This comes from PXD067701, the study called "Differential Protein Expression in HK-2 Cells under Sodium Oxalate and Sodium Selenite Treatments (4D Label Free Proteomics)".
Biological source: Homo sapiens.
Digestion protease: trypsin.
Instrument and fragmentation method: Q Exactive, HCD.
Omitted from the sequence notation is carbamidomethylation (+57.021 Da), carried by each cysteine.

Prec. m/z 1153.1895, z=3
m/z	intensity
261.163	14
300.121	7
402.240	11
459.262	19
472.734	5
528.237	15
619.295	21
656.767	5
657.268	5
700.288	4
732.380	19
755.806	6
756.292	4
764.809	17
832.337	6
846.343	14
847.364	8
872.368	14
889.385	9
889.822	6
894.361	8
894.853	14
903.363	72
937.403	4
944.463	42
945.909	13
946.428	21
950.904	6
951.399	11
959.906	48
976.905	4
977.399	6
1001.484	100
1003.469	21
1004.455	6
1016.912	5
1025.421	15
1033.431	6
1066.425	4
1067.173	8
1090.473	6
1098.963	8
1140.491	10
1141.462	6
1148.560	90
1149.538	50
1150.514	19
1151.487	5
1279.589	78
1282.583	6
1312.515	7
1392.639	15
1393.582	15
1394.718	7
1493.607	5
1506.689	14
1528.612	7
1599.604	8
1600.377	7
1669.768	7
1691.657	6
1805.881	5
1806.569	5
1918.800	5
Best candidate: LFPNSLDQTDMHGDSEYN(+0.98)IMFGPDICGPGTK 0.55; alternatively LFPNSLDQ(+0.98)TDMHGDSEYNIMFGPDICGPGTK 0.20; alternatively LFPN(+0.98)SLDQTDMHGDSEYNIMFGPDICGPGTK 0.10
Species: Homo sapiens
Annotated peaks for the leading candidate: {"402.240": "y4", "459.262": "y5 +G", "619.295": "y6 +C", "732.380": "y7 +I", "944.463": "y9 +PD", "472.734": "y9 2+", "1001.484": "y10 +G", "1148.560": "y11 +F", "1279.589": "y12 +M", "1393.582": "y25 2+", "261.163": "b2 +LF", "1033.431": "b18 2+"}